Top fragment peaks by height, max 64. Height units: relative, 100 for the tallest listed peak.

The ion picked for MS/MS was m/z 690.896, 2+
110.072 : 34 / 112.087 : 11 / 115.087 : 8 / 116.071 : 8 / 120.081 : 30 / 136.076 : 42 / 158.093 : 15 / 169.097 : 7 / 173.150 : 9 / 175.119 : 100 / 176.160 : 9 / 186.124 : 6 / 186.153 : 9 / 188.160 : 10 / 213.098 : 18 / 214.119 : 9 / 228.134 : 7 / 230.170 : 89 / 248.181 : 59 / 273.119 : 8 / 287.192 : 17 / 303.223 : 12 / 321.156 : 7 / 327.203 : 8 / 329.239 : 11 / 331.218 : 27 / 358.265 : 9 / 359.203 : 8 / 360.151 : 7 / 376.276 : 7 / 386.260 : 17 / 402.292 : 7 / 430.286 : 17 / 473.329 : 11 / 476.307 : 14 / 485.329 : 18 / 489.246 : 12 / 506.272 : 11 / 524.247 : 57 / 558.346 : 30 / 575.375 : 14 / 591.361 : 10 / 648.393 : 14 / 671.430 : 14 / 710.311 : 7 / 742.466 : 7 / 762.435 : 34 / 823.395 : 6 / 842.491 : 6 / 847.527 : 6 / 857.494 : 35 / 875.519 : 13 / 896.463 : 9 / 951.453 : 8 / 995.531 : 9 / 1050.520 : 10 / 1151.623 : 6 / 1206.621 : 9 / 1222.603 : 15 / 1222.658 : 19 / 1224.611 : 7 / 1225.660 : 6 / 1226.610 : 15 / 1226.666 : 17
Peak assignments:
y1+: 175.119
y4+: 506.272
y7+: 896.463
y8+: 995.531
b1+: 287.192
b2+: 386.260
b3+: 485.329
b4+: 648.393
b5+: 762.435
b6+: 875.519
y1-NH3+: 158.093
y2-NH3+: 321.156
y4-NH3+: 489.246
a2+: 358.265
a6+: 847.527
Imm-R-NH3: 112.087
Imm-Y: 136.076
tag ion: 230.170
Sequences that fit:
- [TMT6plex]-GVVYNLPAYR 99%
Modifications: a TMT 6/10/11-plex tag on the N-terminus | Calculated mass: 1379.7764 Da | Intensity explained: 40% | Protein match: DNA gyrase subunit A (gyrA, Q31RN3) | Protein positions: 566-575 | Species: Synechococcus elongatus
Probable co-eluting peptide: [TMT6plex]-TVQLADFSDR, 2+, precursor 690.87. Ions: b2+ 430.286, y4+ 524.247, b3+ 558.346, b4+ 671.430, y6+ 710.311, b5+ 742.466, y7+ 823.395, b6+ 857.494, y8+ 951.453, y9+ 1050.520, b9+ 1206.621

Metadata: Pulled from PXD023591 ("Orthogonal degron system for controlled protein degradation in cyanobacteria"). The origin of the sample is Synechococcus elongatus PCC 7942 = FACHB-805. Conditions of this sample: strain: PCC 7942; method: TMT labelling, nanoLC-MS/MS Q Exactive HF-X, HCD DDA; mixed conditions: uninduced, 2 h induced, 4 h induced degron system (3 replicates each). Protein digestion was performed with trypsin.